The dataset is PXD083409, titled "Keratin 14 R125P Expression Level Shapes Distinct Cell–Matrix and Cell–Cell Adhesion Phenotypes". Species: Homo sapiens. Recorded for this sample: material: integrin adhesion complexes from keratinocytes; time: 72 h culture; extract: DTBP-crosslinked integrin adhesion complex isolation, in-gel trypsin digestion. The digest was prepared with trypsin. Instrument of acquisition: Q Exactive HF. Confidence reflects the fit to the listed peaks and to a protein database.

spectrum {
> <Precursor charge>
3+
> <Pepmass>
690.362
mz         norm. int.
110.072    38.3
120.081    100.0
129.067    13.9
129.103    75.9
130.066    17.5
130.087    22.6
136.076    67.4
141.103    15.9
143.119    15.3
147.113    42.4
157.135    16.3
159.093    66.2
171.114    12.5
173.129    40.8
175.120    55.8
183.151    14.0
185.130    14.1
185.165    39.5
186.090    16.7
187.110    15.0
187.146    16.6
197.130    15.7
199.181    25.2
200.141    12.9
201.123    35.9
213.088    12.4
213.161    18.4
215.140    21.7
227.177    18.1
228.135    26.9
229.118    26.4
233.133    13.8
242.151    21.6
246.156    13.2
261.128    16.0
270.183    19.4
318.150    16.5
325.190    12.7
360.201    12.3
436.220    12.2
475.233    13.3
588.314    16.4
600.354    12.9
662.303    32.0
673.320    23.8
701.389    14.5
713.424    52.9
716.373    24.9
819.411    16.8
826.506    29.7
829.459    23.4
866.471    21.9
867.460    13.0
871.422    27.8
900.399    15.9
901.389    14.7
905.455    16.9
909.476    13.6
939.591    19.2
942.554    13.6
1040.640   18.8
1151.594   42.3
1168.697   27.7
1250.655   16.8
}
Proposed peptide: VQM(+15.99)IM(+15.99)LAVGEVEDSIFKK [90%]
Monoisotopic mass: 2068.0585 Da | Share of listed intensity explained: 24% | Source protein: 5'-3' exoribonuclease 2 (XRN2, Q9H0D6) | Precursor neutral mass: 2068.064 Da | Stretches of unproven order: V1-Q2, M3-A7, G9-V11, E12-K17
Ions assigned: immonium F (120.081) | y1-H2O (129.103) | y1 (147.113) | y10 (1151.594) | b2 (228.135) | y1-NH3 (130.087) | y7 (866.471) | b7 (819.411) | y11 (1250.655) | a2 (200.141)